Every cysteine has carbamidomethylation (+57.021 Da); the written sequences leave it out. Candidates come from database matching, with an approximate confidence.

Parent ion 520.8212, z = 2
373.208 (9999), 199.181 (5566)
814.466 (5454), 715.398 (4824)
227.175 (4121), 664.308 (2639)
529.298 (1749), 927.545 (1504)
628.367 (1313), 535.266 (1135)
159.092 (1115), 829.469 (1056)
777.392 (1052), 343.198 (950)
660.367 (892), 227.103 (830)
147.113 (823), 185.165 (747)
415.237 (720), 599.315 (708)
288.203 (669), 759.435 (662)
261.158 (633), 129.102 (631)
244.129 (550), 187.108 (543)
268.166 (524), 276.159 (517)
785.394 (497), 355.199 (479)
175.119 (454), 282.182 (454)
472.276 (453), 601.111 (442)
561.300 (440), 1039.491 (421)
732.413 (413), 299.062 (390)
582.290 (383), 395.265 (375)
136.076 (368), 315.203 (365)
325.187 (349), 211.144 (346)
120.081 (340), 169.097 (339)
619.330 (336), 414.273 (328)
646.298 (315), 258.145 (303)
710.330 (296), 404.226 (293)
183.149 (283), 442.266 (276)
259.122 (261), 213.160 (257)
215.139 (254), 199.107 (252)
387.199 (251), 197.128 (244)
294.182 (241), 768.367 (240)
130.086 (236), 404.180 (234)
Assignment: LLVSVGVPEK (0.99)
PTMs: none
Elemental formula: C48H85N11O14
Calculated monoisotopic mass: 1039.6277 Da
Intensity explained: 67%
Bond coverage: 9 of 9
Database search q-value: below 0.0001
Measured neutral mass: 1039.628 Da
Ion assignments:
373.208 (9999) = y3, 199.181 (5566) = a2
814.466 (5454) = y8, 715.398 (4824) = y7
227.175 (4121) = b2, 664.308 (2639) = unknown
529.298 (1749) = y5, 927.545 (1504) = y9
628.367 (1313) = y6, 535.266 (1135) = unknown
159.092 (1115) = unknown, 829.469 (1056) = unknown
777.392 (1052) = unknown, 343.198 (950) = int. VSVG
660.367 (892) = unknown, 227.103 (830) = int. PE
147.113 (823) = y1, 185.165 (747) = int. LV-CO
415.237 (720) = unknown, 599.315 (708) = unknown
288.203 (669) = unknown, 759.435 (662) = unknown
261.158 (633) = unknown, 129.102 (631) = y1-H2O
244.129 (550) = int. SVG, 187.108 (543) = int. VS
268.166 (524) = unknown, 276.159 (517) = y2
785.394 (497) = unknown, 355.199 (479) = y3-H2O
175.119 (454) = unknown, 282.182 (454) = unknown
472.276 (453) = y4, 601.111 (442) = unknown
561.300 (440) = unknown, 1039.491 (421) = unknown
732.413 (413) = unknown, 299.062 (390) = unknown
582.290 (383) = unknown, 395.265 (375) = b4-H2O
136.076 (368) = unknown, 315.203 (365) = unknown
325.187 (349) = unknown, 211.144 (346) = unknown
120.081 (340) = unknown, 169.097 (339) = int. VS-H2O
619.330 (336) = unknown, 414.273 (328) = unknown
646.298 (315) = unknown, 258.145 (303) = y2-H2O
710.330 (296) = unknown, 404.226 (293) = unknown
183.149 (283) = unknown, 442.266 (276) = unknown
259.122 (261) = unknown, 213.160 (257) = int. LV
215.139 (254) = unknown, 199.107 (252) = int. PE-CO
387.199 (251) = unknown, 197.128 (244) = int. VP
294.182 (241) = unknown, 768.367 (240) = unknown
130.086 (236) = y1-NH3, 404.180 (234) = unknown
Likely co-fragmented peptide: LPAVVSADLR (2+), giving 175.119 = y1, 211.144 = b2, 282.182 = b3, 288.203 = y2, 561.300 = y5, 660.367 = y6, 759.435 = y7

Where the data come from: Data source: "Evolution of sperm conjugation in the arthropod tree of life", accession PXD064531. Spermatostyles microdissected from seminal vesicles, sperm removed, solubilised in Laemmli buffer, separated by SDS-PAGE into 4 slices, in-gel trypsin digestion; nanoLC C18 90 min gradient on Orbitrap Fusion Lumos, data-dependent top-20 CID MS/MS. Recorded for this sample: organism: Cuerna striata; material: spermatostyles (pooled from several males); extract: SDS-PAGE gel slice, in-gel tryptic digest; fraction: gel slice 4. Digestion: trypsin. Note that the instrument was Orbitrap Fusion Lumos.